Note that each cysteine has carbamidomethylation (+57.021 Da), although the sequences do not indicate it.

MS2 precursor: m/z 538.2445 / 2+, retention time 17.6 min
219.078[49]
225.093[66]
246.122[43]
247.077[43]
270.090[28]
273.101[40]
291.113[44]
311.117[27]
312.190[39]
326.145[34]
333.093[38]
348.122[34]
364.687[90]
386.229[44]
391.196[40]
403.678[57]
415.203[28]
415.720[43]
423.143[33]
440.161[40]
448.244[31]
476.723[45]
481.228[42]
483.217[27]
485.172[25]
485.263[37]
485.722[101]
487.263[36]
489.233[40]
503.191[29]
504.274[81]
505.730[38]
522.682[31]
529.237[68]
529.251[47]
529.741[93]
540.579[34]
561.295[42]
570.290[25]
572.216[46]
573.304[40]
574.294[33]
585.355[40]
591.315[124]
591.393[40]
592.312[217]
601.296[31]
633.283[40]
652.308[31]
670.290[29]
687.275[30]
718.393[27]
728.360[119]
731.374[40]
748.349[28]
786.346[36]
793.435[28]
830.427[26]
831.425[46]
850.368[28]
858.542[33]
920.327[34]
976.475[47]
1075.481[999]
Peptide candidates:
  DMTHSLSER (98%)
Mods: none | Molecular formula: C42H70N14O17S | Monoisotopic mass: 1074.4764 Da | Backbone bonds with an ion: 5 of 8 | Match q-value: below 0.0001 | Taxon: Caulobacter vibrioides | Precursor neutral mass: 1074.474 Da | Peptide ends: one end was not made by the enzyme
Assigned peaks:
219.078  a2
247.077  b2
326.145  int(THS)
348.122  b3
364.687  y6(2+)
391.196  y3
485.172  b4
504.274  y4
529.237  p-H2O(2+)
529.741  p-NH3(2+)
572.216  b5
573.304  y5-H2O
574.294  y5-NH3
591.315  y5
728.360  y6
1075.481  p

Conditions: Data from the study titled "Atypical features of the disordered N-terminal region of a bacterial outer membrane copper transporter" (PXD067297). Taxonomy: Caulobacter vibrioides NA1000. Conditions of this sample: strain: NA1000; medium: PYE. Peptides were generated by digestion with trypsin. Data acquired on timsTOF Pro.